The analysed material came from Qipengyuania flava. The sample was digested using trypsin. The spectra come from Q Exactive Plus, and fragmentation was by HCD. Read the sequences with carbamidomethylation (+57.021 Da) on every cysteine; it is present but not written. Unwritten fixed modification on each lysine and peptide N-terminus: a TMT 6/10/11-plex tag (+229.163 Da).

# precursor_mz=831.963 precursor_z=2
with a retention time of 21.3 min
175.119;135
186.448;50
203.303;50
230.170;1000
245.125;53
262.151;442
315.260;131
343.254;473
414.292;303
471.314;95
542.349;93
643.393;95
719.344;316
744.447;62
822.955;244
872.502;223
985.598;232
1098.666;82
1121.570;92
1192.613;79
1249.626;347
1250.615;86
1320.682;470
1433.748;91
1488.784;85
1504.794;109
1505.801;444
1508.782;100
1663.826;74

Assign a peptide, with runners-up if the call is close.
LAGATTQLLSSESR
How sure: 99%

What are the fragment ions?
230.170 [tag ion]; 343.254 [b1]; 1320.682 [y13]; 262.151 [y2]; 1249.626 [y12]; 414.292 [b2]; 822.955 [prec-H2O++]; 985.598 [b8]; 872.502 [b7]; 175.119 [y1]; 315.260 [a1]; 471.314 [b3]; 643.393 [b5]; 542.349 [b4]; 1121.570 [y10]; 1488.784 [b13]; 1098.666 [b9]; 1192.613 [y11]; 744.447 [b6]; 245.125 [y2-NH3]

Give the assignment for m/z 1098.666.
The signal at m/z 1098.666 is annotated b9: the first 9 residues (LAGATTQLL), charge 1+.

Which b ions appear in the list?
b1, b2, b3, b4, b5, b6, b7, b8, b9 and b13.